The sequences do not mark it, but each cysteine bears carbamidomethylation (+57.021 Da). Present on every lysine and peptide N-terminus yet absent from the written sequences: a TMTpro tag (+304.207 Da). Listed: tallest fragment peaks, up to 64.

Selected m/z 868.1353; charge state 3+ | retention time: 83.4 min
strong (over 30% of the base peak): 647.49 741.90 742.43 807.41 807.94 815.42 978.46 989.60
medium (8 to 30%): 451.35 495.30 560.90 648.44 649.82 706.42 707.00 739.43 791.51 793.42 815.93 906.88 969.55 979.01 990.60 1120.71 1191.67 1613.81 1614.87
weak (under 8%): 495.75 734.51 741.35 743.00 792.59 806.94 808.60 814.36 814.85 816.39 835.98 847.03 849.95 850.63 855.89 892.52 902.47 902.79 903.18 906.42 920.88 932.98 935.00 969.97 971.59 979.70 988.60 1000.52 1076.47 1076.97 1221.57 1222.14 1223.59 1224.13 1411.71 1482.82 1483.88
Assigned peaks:
y1 +K: 451.35
y3 +PV: 647.49
y4 +S: 734.51
y5 +G: 791.51
y6 +T: 892.52
y7 +P: 989.60
y7++: 495.30
y8 +M: 1120.71
y8++: 560.90
y9 +A: 1191.67
b8++: 649.82
b9 +L: 1411.71
b9++: 706.42
b10 +A: 1482.82
b10++: 741.90
b11 +M: 1613.81
b11++: 807.41
b12++ +P: 855.89
b13++ +T: 906.88
b14++ +G: 935.00
b15++ +S: 978.46
b17++ +PV: 1076.47
y7-H2O: 971.59
b15-H2O++: 969.55
y3 13C: 648.44
y5 13C: 792.59
y7 13C: 990.60
b10 13C: 1483.88
b11 13C: 1614.87
Top candidate: RNGDFEQFLAMPTGSPVK, very strong, 99%
Molecular formula: C104[13C]14H186N26[15N]4O33S
Calculated mass: 2601.3870 Da
Mass error: -1.1 ppm
Intensity explained: 64%
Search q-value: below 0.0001
From protein: Oligopeptide ABC transporter, periplasmic oligopeptide-binding protein OppA (KY5_5630, A0A291QGG7)
Location: 203-220
Measured neutral mass: 2601.384 Da

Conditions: Sample source (organism): Streptomyces formicae. The sample: material: whole-cell biomass; medium: SFM agar; time: 5 days growth. Digestion was done with trypsin. How were the spectra acquired? On Orbitrap Eclipse, using CID. Low-resolution MS/MS; allow 0.5 m/z on fragment masses.